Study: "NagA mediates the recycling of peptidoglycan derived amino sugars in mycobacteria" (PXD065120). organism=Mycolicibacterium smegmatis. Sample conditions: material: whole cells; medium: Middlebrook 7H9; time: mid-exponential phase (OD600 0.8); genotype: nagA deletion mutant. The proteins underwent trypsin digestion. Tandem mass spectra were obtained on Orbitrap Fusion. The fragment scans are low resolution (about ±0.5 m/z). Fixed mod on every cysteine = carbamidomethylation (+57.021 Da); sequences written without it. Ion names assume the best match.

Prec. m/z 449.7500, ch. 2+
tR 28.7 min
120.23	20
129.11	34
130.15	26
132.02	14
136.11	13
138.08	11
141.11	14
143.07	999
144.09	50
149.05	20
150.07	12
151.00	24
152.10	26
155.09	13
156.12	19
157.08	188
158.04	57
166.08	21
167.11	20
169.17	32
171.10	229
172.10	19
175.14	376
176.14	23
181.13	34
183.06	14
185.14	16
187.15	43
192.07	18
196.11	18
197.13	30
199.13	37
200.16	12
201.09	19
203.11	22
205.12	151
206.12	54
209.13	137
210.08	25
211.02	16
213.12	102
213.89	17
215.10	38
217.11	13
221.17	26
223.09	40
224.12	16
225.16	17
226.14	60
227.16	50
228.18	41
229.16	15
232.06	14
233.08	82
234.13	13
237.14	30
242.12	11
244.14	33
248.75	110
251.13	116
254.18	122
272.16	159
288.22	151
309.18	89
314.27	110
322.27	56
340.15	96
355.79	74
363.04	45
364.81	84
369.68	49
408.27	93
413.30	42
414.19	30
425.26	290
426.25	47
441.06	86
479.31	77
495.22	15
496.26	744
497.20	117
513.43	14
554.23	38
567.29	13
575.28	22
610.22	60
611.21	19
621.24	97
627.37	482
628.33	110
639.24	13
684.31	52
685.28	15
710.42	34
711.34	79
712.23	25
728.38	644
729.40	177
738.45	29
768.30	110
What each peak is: [(175.14, "y(1) +R"), (288.22, "y(2) +L"), (425.26, "y(3) +H"), (496.26, "y(4) +A"), (248.75, "y(4)++"), (627.37, "y(5) +M"), (314.27, "y(5)++"), (728.38, "y(6) +T"), (364.81, "y(6)++"), (171.10, "b(2) +GL"), (272.16, "b(3) +T"), (157.08, "y(1)-H2O"), (408.27, "y(3)-NH3"), (479.31, "y(4)-NH3"), (710.42, "y(6)-H2O"), (711.34, "y(6)-NH3"), (254.18, "b(3)-H2O"), (143.07, "a(2)"), (244.14, "a(3)"), (441.06, "parent-H2O++"), (426.25, "y(3) M+1"), (497.20, "y(4) M+1"), (628.33, "y(5) M+1"), (712.23, "y(6)-NH3 M+1"), (729.40, "y(6) M+1")]
Match: GLTMAHLR 0.99
Mods: none
Cleavages seen: 6 of 7
Protein: Phenylalanine--tRNA ligase alpha subunit (pheS, I7FN65)
Position in protein: 239-246
Organism: Mycolicibacterium smegmatis
Neutral mass: 897.485 Da
Order not shown by the fragments: G1-L2